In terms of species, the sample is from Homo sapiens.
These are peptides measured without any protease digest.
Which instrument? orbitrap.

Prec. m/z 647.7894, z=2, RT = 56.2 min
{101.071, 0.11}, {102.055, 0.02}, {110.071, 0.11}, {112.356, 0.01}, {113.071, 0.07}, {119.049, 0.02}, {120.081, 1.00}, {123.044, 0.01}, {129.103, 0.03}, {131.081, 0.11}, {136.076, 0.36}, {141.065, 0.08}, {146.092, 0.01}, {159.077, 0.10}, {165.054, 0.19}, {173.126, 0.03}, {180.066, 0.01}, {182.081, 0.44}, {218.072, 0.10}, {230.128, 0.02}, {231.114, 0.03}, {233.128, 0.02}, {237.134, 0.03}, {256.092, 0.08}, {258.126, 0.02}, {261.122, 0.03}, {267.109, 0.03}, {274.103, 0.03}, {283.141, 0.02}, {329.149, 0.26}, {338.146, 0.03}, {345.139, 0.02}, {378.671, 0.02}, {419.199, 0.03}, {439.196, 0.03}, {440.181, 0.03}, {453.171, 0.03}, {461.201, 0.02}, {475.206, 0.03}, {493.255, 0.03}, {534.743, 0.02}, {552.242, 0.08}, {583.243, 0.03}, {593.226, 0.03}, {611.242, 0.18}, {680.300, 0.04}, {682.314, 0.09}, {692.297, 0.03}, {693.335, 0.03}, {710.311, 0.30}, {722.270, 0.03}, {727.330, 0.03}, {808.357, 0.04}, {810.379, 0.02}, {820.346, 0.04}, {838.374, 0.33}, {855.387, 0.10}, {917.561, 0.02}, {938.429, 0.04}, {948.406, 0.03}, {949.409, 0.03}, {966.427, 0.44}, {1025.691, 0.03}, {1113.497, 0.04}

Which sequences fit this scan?
GTDAEHVQQFY
Match probability: 99%

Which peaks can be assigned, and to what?
182.08: y(1)
329.15: y(2)
159.08: b(2)
274.10: b(3)
345.14: b(4)
611.24: b(6)
710.31: b(7)
838.37: b(8)
966.43: b(9)
1113.50: b(10)
439.20: y(3)-H2O
440.18: y(3)-NH3
141.07: b(2)-H2O
256.09: b(3)-H2O
593.23: b(6)-H2O
692.30: b(7)-H2O
949.41: b(9)-NH3
475.21: b(9)-NH3++
131.08: a(2)
682.31: a(7)
810.38: a(8)
938.43: a(9)
237.13: internal HV
267.11: internal EH
338.15: internal AEH
453.17: internal DAEH
493.26: internal HVQQ
101.07: Q immonium
102.06: E immonium
110.07: H immonium
120.08: F immonium
136.08: Y immonium

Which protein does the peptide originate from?
Nuclear receptor subfamily 4 group A member 3 (NR4A3, Q92570), residues 428 to 438.